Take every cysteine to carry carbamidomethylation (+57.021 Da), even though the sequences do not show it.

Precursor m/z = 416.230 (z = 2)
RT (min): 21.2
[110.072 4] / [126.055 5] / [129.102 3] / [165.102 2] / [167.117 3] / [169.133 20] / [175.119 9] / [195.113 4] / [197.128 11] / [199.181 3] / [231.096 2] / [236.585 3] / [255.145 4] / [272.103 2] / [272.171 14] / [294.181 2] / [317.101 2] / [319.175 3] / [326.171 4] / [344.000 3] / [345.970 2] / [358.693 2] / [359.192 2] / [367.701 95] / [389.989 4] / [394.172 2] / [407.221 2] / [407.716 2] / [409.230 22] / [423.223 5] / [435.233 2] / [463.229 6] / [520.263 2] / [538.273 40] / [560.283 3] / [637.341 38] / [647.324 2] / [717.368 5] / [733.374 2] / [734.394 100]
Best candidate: PPVEHPR
Confidence: fairly confident
Lower-ranked matches: none
Mods: none
Molecular formula: C37H58N12O10
Calculated monoisotopic mass: 830.4399 Da
Protein: Proline and serine-rich protein 2 (PROSER2, Q86WR7)
Order taken from the database: none
Interpreted peaks:
[110.072 4] <immonium H> / [126.055 5] <unknown> / [129.102 3] <unknown> / [165.102 2] <unknown> / [167.117 3] <a_2> / [169.133 20] <internal-PV-CO> / [175.119 9] <y_1> / [195.113 4] <b_2> / [197.128 11] <internal-PV> / [199.181 3] <unknown> / [231.096 2] <unknown> / [236.585 3] <unknown> / [255.145 4] <y_2-NH3> / [272.103 2] <unknown> / [272.171 14] <y_2> / [294.181 2] <b_3> / [317.101 2] <unknown> / [319.175 3] <y_5^2> / [326.171 4] <internal-PVE> / [344.000 3] <unknown> / [345.970 2] <unknown> / [358.693 2] <y_6-H2O^2> / [359.192 2] <unknown> / [367.701 95] <y_6^2> / [389.989 4] <unknown> / [394.172 2] <unknown> / [407.221 2] <parent-H2O^2> / [407.716 2] <parent-NH3^2> / [409.230 22] <y_3> / [423.223 5] <b_4> / [435.233 2] <unknown> / [463.229 6] <internal-PVEH> / [520.263 2] <y_4-H2O> / [538.273 40] <y_4> / [560.283 3] <b_5> / [637.341 38] <y_5> / [647.324 2] <unknown> / [717.368 5] <y_6-NH3> / [733.374 2] <unknown> / [734.394 100] <y_6>

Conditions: organism=Homo sapiens. Fragmentation was done with HCD.